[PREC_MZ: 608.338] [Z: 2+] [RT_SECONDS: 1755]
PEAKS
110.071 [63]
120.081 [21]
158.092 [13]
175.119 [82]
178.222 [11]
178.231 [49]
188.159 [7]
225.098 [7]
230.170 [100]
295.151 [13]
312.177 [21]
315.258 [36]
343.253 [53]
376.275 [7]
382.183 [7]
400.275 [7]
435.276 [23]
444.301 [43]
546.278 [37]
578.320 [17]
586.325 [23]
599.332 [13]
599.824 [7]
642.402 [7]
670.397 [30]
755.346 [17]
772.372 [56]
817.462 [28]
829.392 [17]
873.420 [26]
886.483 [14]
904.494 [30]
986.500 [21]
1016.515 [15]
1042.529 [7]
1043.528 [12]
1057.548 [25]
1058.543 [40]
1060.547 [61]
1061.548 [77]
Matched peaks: 175.119 = y1, 312.177 = y2, 546.278 = y4, 772.372 = y6, 873.420 = y7, 343.253 = b1, 444.301 = b2, 670.397 = b4, 817.462 = b5, 904.494 = b6, 158.092 = y1-NH3, 295.151 = y2-NH3, 382.183 = y3-NH3, 755.346 = y6-NH3, 886.483 = b6-H2O, 315.258 = a1, 642.402 = a4, 599.332 = precursor-H2O++, 599.824 = precursor-NH3++, 225.098 = int(SH), 110.071 = imm(H), 120.081 = imm(F), 230.170 = intact tag
Suggested sequence: [TMT6plex]-LTPEFSHR [0.99]
Chemical formula: C52[13C]4H87N14[15N]O15
Calculated mass: 1214.6611 Da
Cleavages seen: 6 of 7
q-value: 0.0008
Measured neutral mass: 1214.661 Da
Stretches of unproven order: P3-E4

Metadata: Sample organism: Rattus norvegicus. The protease here was trypsin. Fragmentation: HCD; instrument: Q Exactive.